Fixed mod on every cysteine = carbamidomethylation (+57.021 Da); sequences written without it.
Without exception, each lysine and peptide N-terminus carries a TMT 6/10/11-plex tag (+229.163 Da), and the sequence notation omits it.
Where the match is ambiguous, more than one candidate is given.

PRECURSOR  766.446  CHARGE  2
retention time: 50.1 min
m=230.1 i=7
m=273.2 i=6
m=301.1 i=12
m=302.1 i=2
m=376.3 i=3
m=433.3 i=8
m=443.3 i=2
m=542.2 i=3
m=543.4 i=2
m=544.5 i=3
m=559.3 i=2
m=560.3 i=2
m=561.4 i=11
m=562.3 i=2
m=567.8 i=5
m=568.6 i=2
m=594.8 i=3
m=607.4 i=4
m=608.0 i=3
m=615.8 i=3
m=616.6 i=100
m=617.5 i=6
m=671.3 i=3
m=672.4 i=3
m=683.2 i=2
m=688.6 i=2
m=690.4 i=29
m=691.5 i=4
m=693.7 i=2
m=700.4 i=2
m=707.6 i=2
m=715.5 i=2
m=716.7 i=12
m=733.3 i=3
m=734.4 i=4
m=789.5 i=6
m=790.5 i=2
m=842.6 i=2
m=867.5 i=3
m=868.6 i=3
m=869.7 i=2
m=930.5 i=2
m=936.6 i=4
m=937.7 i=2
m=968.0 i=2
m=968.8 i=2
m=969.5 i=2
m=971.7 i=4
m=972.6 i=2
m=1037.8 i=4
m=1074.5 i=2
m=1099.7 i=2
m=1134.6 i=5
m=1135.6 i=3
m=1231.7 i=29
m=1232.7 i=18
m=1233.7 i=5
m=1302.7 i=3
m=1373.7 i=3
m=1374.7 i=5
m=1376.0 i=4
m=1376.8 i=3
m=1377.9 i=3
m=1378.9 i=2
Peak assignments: 376.3 -> y1 | 433.3 -> y2 | 561.4 -> y3 | 690.4 -> y4 | 789.5 -> y5 | 936.6 -> y6 | 1134.6 -> y8 | 567.8 -> y8^2 | 1231.7 -> y9 | 616.6 -> y9^2 | 301.1 -> b1 | 1099.7 -> b8 | 273.2 -> a1 | 562.3 -> y3+i | 691.5 -> y4+i | 790.5 -> y5+i | 937.7 -> y6+i | 1135.6 -> y8+i | 1232.7 -> y9+i
Candidate: APPTFVEQGK
Reliability: 0.99
Mods: only the fixed ones; From protein: ATP synthase subunit beta (PECAL_5P13680, A0A8J2STP4); Protein positions: 133-142; Precursor neutral mass: 1530.877 Da

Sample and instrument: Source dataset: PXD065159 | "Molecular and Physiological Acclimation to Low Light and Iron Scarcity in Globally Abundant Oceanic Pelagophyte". Sample: Pelagomonas calceolata. Sample conditions: strain: CCMP1756; material: cells; medium: Aquil synthetic seawater; mixed conditions: iron replete, deplete and resupply at high and low light, day and night, plus pooled reference; fraction: 10. enzyme=trypsin. The instrument was LTQ Orbitrap Velos, and the fragmentation method was CID. Fragment m/z values are accurate only to about 0.5.